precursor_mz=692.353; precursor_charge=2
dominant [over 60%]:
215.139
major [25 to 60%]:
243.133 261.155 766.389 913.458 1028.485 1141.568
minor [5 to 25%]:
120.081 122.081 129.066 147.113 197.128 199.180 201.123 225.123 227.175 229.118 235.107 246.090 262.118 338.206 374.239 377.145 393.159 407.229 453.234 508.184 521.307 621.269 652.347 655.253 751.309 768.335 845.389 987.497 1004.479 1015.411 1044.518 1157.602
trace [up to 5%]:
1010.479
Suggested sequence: EIIDFNMFINK
Match confidence: very high, 99%
PTMs: none
Molecular formula: C64H98N14O18S
Calculated mass: 1382.6904 Da
Intensity explained: 81%
Backbone bonds with an ion: 9 of 10
Precursor neutral mass: 1382.691 Da
Order not shown by the fragments: E1-I2
Labelled peaks:
120.081 Imm-F
147.113 y1
199.180 int. II-CO
201.123 int. ID-CO
215.139 a2
225.123 b2-H2O
227.175 int. II
229.118 int. ID
243.133 b2
246.090 int. NM
261.155 y2
262.118 int. FN
338.206 b3-H2O
374.239 y3
377.145 int. DFN
393.159 int. FNM
453.234 b4-H2O
508.184 int. DFNM
521.307 y4
652.347 y5
766.389 y6
845.389 b7-H2O
913.458 y7
1028.485 y8
1141.568 y9

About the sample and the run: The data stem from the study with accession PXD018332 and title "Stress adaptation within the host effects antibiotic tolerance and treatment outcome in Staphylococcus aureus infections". Sample species: Staphylococcus aureus. Sample conditions: extract: insoluble protein fraction, trypsin digest. Proteins were proteolysed with trypsin. Which instrument? Q Exactive.